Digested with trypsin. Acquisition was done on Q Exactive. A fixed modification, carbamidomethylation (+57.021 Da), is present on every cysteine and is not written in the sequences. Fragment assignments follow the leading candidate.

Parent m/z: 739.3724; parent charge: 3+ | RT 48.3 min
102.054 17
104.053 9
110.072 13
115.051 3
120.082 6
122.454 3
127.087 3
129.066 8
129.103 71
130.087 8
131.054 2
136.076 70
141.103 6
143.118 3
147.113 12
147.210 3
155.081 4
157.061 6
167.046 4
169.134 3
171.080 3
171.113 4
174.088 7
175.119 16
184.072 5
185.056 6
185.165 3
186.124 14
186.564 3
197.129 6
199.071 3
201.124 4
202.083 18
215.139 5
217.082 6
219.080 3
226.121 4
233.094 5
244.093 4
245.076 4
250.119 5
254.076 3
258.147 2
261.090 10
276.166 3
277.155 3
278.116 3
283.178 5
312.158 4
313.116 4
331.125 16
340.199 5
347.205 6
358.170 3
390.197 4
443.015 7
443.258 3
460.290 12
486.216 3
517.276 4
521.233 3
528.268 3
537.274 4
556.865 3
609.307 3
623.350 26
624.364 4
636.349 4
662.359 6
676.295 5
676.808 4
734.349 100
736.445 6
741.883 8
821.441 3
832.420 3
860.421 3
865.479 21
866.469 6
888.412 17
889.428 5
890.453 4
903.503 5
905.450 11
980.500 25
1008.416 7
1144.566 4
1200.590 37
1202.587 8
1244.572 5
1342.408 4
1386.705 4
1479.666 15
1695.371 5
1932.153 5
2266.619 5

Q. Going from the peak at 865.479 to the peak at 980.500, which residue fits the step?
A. The gap is 115.021, which matches aspartate (D), residue mass 115.027.

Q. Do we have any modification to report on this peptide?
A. No.

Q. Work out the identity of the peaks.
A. 175.119 is y1 +R; 276.166 is y2 +T; 347.205 is y3 +A; 460.290 is y4 +I; 623.350 is y5 +Y; 736.445 is y6 +L; 865.479 is y7 +E; 980.500 is y8 +D; 1200.590 is y10 +GY; 741.883 is y13^2 +PGK; 734.349 is b6; 888.412 is b8 +PG; 537.274 is b10^2 +KG; 443.258 is y4-17; 528.268 is b10-18^2; 860.421 is a8; 127.087 is internal PG-28; 143.118 is internal GL-28; 155.081 is internal PG; 171.113 is internal GL; 186.124 is internal GK; 217.082 is internal ED-28; 245.076 is internal ED; 277.155 is internal LY; 283.178 is internal PGK; 340.199 is internal PGKG; 102.054 is immonium E; 136.076 is immonium Y

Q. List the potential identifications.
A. YGLREDPGKGYDELYIATR - confident

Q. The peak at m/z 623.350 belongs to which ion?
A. Peak at m/z 623.350, assigned y5: the last 5 residues (YIATR), charge 1+.

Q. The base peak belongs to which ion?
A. m/z 734.349 corresponds to b6, i.e. the first 6 residues (YGLRED), charge 1+.

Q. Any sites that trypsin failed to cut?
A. Missed cleavage count: 2; located after R4 and K9.